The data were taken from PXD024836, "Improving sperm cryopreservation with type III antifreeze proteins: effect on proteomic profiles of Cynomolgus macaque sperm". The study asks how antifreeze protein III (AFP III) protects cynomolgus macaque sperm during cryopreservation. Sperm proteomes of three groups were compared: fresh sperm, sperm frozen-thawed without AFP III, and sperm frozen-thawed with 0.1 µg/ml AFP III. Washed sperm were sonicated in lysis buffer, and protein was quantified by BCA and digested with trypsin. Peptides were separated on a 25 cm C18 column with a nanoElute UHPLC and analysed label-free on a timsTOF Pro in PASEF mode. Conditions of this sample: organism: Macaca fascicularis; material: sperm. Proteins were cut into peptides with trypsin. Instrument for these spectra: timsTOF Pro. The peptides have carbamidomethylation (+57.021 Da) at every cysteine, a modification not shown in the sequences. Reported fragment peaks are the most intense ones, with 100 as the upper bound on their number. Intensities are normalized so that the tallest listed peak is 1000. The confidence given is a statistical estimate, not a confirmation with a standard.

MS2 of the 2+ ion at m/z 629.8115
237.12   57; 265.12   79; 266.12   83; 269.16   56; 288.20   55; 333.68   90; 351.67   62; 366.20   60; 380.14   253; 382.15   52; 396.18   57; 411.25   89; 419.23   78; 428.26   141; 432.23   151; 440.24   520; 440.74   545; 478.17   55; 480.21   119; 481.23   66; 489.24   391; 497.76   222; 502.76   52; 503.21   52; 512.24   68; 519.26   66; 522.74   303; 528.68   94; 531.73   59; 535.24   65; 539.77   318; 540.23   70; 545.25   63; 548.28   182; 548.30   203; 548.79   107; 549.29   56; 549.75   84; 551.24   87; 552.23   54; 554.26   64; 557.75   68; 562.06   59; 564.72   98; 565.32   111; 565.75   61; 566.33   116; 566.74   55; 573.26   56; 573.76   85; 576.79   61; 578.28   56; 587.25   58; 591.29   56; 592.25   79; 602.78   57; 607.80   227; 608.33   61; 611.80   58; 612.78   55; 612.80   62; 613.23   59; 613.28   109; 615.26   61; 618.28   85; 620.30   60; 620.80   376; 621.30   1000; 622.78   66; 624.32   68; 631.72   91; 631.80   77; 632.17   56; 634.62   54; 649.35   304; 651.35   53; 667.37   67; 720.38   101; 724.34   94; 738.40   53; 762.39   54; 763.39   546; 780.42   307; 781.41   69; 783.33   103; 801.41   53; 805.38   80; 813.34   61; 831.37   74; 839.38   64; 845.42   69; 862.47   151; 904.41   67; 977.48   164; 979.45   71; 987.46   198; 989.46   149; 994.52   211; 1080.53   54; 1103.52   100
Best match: YTDVNTHRPR - secure, 99%
PTMs: none
Molecular formula: C53H83N19O17
Calculated mass: 1257.6214 Da
Matched intensity: 50%
Backbone bonds with an ion: 6 of 9
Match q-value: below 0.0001
Cleavage: one end was not made by the enzyme
Marked peaks: 237.12 is a2 | 265.12 is b2 | 380.14 is b3 | 411.25 is y3-17 | 440.24 is y7^2 | 440.74 is y7^2 13C | 489.24 is y8-17^2 | 497.76 is y8^2 | 539.77 is y9-17^2 | 548.30 is y4-17 | 565.32 is y4 | 620.80 is prec-18^2 | 621.30 is prec-17^2 | 649.35 is y5-17 | 763.39 is y6-17 | 780.42 is y6 | 813.34 is b7-18 | 831.37 is b7 | 862.47 is y7-17 | 977.48 is y8-17 | 987.46 is b8 | 994.52 is y8